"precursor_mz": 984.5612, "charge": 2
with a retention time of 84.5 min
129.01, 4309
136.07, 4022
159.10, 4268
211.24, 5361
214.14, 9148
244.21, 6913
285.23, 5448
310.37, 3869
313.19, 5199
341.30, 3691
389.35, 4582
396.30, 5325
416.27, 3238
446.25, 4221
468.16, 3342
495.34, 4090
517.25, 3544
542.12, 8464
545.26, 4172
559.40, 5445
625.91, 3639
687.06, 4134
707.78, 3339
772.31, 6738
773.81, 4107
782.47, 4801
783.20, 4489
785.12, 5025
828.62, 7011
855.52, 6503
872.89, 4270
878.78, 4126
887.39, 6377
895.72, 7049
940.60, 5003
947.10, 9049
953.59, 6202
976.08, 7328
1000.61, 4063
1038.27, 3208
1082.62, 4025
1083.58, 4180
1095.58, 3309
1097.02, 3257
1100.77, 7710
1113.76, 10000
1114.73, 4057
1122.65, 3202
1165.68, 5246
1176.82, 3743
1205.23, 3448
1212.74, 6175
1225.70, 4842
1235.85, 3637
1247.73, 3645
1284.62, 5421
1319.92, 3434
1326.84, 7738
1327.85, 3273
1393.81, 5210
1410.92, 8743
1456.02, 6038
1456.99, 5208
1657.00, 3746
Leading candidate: AAAVSLENVLLDVKELQR (secure)
Mods: none
Formula: C86H150N24O28
Calculated mass: 1967.1051 Da
Error: +1.4 ppm
Bonds covered: 11 of 17
Precursor neutral mass: 1967.108 Da
Peak labels:
y3+ 416.27
y4+ 545.26
y7+ 887.39
y8+ 1000.61
y9+ 1113.76
y10+ 1212.74
y11+ 1326.84
y12+ 1456.02
y13++ 785.12
y14++ 828.62
b3+ 214.14
b4+ 313.19
b9+ 855.52
b6-H2O+ 495.34
y2-H2O+ or a4+ 285.23
y9+ isotope 1114.73
y11+ isotope 1327.85
y12+ isotope 1456.99

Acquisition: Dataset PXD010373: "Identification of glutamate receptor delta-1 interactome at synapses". Sample organism: Mus musculus. Sample details: strain: Swiss; material: brain synaptic membrane fraction; time: postnatal day 15; extract: immunoprecipitation, on-bead tryptic digest. For digestion, trypsin was used. Instrument: Orbitrap Fusion Lumos; fragmentation: HCD. MS2 resolution: low (0.5 m/z tolerance).